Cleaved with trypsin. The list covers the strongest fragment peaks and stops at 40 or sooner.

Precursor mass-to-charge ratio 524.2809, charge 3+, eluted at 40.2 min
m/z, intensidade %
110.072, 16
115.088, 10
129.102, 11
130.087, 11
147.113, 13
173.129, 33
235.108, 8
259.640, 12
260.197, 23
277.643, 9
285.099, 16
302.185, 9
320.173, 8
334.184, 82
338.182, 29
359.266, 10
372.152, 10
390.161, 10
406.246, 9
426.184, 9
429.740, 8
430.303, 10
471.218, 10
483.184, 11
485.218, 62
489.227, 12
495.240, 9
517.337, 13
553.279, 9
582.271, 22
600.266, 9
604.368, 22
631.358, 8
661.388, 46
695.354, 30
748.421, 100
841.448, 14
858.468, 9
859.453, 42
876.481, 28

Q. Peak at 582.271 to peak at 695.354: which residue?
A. The gap comes to 113.083. The residue that fits is leucine or isoleucine (L/I), residue mass 113.084.

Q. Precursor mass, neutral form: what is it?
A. Using (m/z − 1.00728) × 3, the mass is 1569.821 Da.

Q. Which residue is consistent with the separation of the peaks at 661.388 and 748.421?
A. The difference is 87.033, which corresponds to serine (S), residue mass 87.032.

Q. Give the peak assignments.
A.
* 147.113 = y1 +K
* 260.197 = y2 +L
* 359.266 = y3 +V
* 430.303 = y4 +A
* 517.337 = y5 +S
* 604.368 = y6 +S
* 661.388 = y7 +G
* 748.421 = y8 +S
* 876.481 = y9 +Q
* 338.182 = b3 +SIH
* 485.218 = b4 +M[Oxidation]
* 582.271 = b5 +P
* 695.354 = b6 +L
* 129.102 = y1-H2O
* 130.087 = y1-NH3
* 858.468 = y9-H2O
* 859.453 = y9-NH3
* 429.740 = y9-H2O++
* 320.173 = b3-H2O
* 631.358 = b6-CH4SO
* 173.129 = a2
* 285.099 = int HM[Oxidation]
* 495.240 = int IHM[Oxidation]P
* 110.072 = H immonium

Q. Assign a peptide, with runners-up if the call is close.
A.
1. SIHM[Oxidation]PLQSGSSAVLK | 99%